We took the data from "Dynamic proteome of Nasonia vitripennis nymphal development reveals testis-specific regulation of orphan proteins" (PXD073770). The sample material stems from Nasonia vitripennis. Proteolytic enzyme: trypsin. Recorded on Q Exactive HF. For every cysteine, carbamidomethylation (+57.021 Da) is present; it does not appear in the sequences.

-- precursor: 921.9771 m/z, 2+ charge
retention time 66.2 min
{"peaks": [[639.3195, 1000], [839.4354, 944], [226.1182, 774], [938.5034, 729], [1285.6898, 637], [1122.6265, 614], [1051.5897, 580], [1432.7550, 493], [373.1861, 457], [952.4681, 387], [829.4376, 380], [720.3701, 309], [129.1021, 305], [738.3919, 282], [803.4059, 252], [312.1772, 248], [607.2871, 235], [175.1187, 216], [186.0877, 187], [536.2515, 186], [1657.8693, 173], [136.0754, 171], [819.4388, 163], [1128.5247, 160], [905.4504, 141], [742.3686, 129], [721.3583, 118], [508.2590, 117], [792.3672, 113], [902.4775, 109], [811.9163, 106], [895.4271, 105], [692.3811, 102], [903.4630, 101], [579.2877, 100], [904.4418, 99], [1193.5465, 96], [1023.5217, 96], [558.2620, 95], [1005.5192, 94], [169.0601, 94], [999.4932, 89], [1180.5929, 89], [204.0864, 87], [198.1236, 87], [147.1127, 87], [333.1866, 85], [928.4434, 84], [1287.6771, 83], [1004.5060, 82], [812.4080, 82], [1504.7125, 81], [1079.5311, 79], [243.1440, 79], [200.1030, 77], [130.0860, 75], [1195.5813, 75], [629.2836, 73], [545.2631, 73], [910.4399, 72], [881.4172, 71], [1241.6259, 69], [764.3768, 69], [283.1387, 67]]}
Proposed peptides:
1. GQPQFYALVTVPTEHR	almost certain
Elemental formula: C84H127N23O24
Theoretical neutral mass: 1841.9424 Da
Backbone bonds with an ion: 12 of 15
Protein match: Uncharacterized protein (100115831, A0A7M7H1W5)
Protein's organism: Nasonia vitripennis
Neutral mass: 1841.940 Da
Ions assigned:
Imm-Y 136.0754
b2-NH3 169.0601
y1 175.1187
b2 186.0877
internal QP-CO 198.1236
internal QP 226.1182
b3 283.1387
y2 312.1772
internal PQF 373.1861
internal PQFY 536.2515
b5 558.2620
internal PQFYA 607.2871
y5 639.3195
internal PQFYAL 720.3701
y6-NH3 721.3583
y6 738.3919
a7 764.3768
b7 792.3672
y14(2+) 829.4376
y7 839.4354
b8 905.4504
y8 938.5034
y9 1051.5897
y10 1122.6265
y11 1285.6898
y12 1432.7550
y14 1657.8693